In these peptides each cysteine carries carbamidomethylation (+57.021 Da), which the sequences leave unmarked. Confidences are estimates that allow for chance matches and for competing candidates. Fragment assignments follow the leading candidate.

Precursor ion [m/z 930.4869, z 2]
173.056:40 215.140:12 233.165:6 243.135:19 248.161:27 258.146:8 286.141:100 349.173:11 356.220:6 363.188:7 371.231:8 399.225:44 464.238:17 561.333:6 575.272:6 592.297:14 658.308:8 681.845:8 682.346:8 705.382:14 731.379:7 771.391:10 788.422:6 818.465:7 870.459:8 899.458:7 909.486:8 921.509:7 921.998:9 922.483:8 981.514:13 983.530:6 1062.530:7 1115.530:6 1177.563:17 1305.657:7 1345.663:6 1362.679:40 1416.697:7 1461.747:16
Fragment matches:
y2 248.16
y3 363.19
y4 464.24
y5 592.30
y6 705.38
y7 818.47
y9 1062.53
y10 1177.56
y11 1305.66
y12 1362.68
y12 2+ 681.85
y13 1461.75
y13 2+ 731.38
b1 173.06
b2 286.14
b3 399.23
y5-NH3 575.27
y12-NH3 1345.66
a2 258.15
a3 371.23
internal-EL-CO 215.14
internal-EL 243.14
internal-ELL 356.22
y12 2+ isotope 682.35
First choice: (+43.01)-ELLVGKDDELLQTDTK
Conf.: 0.90
Elemental formula: C79H134N20O31
Calculated monoisotopic mass: 1858.9524 Da
Intensity explained: 78%
Bonds covered: 13 of 15
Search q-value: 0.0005
Neutral mass: 1858.959 Da

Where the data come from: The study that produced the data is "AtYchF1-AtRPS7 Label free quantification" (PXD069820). The sample under study is from Arabidopsis thaliana. Sample details: material: whole seedlings; time: 11 days old. Proteins were proteolysed with trypsin. Instrument and fragmentation method: Orbitrap Fusion Lumos, HCD.